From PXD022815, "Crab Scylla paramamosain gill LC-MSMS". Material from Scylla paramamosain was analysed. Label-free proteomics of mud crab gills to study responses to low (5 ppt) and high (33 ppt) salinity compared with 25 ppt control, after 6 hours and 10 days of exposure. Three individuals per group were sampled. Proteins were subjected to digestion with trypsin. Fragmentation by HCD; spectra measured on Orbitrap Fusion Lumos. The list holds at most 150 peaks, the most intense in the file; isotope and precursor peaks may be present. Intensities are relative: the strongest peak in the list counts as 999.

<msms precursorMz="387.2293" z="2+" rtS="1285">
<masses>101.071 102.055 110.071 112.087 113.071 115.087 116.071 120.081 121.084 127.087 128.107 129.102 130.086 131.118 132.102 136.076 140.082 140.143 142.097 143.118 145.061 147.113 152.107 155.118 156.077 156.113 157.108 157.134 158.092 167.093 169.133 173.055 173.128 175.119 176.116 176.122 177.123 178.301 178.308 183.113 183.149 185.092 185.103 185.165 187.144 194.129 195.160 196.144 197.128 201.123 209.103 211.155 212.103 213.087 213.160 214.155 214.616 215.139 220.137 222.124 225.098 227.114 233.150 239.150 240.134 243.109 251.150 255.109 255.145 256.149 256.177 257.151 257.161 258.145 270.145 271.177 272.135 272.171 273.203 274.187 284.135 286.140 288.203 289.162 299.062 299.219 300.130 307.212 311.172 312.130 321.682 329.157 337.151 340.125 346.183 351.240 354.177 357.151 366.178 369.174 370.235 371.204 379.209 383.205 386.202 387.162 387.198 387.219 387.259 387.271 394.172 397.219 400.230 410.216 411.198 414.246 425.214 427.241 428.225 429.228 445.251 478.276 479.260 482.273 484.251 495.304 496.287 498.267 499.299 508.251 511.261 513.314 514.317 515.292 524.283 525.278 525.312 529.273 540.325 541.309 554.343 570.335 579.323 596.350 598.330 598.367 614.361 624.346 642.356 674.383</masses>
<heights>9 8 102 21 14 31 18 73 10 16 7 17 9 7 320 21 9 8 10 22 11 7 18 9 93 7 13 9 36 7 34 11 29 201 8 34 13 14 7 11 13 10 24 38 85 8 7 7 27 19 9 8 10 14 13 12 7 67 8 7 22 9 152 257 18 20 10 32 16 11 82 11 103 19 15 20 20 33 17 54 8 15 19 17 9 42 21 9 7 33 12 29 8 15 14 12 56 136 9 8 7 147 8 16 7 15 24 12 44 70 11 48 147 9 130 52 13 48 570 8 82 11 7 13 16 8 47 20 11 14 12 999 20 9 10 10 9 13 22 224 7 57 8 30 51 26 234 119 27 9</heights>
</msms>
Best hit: VRDGITL
Certainty: 0.90
Not ruled out: n/a
Mods: none
Formula: C33H60N10O11
Precursor error: -0.3 ppm
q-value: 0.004
Protein: Voltage-dependent anion-selective channel protein 3 (O3P69_020226, A0AAW0TLF0)
Protein's organism: Scylla paramamosain
Measured neutral mass: 772.444 Da
Specificity: one end was not made by the enzyme
Order not shown by the fragments: none
Fragment assignments: 513.31 -> a5 | 428.23 -> b4 | 132.10 -> y1 | 239.15 -> b2-17 | 614.36 -> a6 | 541.31 -> b5 | 233.15 -> y2 | 371.20 -> b3 | 400.23 -> a4 | 411.20 -> b4-17 | 624.35 -> b6-18 | 256.18 -> b2 | 215.14 -> y2-18 | 354.18 -> b3-17 | 329.16 -> internal-RDG | 642.36 -> b6 | 112.09 -> Imm-R-17 | 514.32 -> a5 M+1 | 286.14 -> internal-DGI | 321.68 -> b6^2 | 524.28 -> b5-17 | 410.22 -> b4-18 | 674.38 -> y6 | 429.23 -> b4 M+1 | 214.62 -> b4^2